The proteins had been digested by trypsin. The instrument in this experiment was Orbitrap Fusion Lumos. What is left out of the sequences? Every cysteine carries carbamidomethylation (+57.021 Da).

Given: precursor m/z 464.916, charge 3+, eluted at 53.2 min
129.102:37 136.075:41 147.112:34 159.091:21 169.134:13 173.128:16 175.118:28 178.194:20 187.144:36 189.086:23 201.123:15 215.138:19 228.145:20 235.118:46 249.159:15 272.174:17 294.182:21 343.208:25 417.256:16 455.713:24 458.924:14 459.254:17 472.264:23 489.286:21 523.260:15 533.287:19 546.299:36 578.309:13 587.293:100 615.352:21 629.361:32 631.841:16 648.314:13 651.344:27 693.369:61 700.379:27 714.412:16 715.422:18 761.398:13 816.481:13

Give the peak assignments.
147.112 y1+
417.256 y3+
546.299 y4+
693.369 y5+
228.145 b2+
472.264 b4+
587.293 b5+
700.379 b6+
129.102 y1-H2O+

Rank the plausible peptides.
RAPFDLFENRK
Posterior probability: 0.99

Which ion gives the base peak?
The peak at m/z 587.293 is assigned to b5+, which represents the first 5 residues (RAPFD), charge 1+.

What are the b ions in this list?
b2, b4, b5 and b6.

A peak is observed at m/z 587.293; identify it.
The peak at m/z 587.293 belongs to b5+, i.e. the first 5 residues (RAPFD), charge 1+.

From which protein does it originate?
Heat shock protein HSP 90-alpha (HSP90AA1, P07900), residues 346 to 356.